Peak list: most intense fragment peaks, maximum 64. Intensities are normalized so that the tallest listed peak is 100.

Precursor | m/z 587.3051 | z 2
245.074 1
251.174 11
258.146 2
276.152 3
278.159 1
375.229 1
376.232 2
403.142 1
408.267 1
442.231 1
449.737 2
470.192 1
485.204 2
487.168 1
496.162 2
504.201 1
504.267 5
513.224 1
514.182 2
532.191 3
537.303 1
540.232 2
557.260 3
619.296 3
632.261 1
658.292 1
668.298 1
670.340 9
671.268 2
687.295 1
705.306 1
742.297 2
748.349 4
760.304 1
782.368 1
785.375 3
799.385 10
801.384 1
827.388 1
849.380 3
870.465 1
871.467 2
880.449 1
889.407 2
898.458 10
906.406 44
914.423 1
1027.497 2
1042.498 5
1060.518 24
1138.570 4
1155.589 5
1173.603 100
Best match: [Delta:H(2)C(2)]-LKGTEDEVEK
ID confidence: 85%
PTMs: an acetaldehyde adduct on the N-terminus; Calculated mass: 1172.5925 Da; Mass error: +2.7 ppm; Cleavages seen: 8 of 9; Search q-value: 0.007; Observed mass: 1172.596 Da; Order not shown by the fragments: L1-K2
Ion assignments:
245.074 1 unknown
251.174 11 b2-NH3
258.146 2 y2-H2O
276.152 3 y2
278.159 1 b5++
375.229 1 y3
376.232 2 unknown
403.142 1 unknown
408.267 1 b4-H2O
442.231 1 unknown
449.737 2 b8++
470.192 1 unknown
485.204 2 unknown
487.168 1 unknown
496.162 2 unknown
504.201 1 unknown
504.267 5 y4
513.224 1 unknown
514.182 2 unknown
532.191 3 unknown
537.303 1 b5-H2O
540.232 2 unknown
557.260 3 unknown
619.296 3 y5
632.261 1 unknown
658.292 1 unknown
668.298 1 unknown
670.340 9 b6
671.268 2 unknown
687.295 1 unknown
705.306 1 unknown
742.297 2 unknown
748.349 4 y6
760.304 1 unknown
782.368 1 b7-NH3
785.375 3 unknown
799.385 10 b7
801.384 1 unknown
827.388 1 unknown
849.380 3 y7
870.465 1 unknown
871.467 2 unknown
880.449 1 b8-H2O
889.407 2 unknown
898.458 10 b8
906.406 44 y8
914.423 1 unknown
1027.497 2 b9
1042.498 5 unknown
1060.518 24 unknown
1138.570 4 unknown
1155.589 5 unknown
1173.603 100 precursor

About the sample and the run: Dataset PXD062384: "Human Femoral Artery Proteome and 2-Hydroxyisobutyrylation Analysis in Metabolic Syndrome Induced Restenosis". Biological source: Homo sapiens. Digestion was done with trypsin. The mass spectrometer was timsTOF Pro. Fragment peaks have been charge-reduced to 1+ wherever their charge could be determined.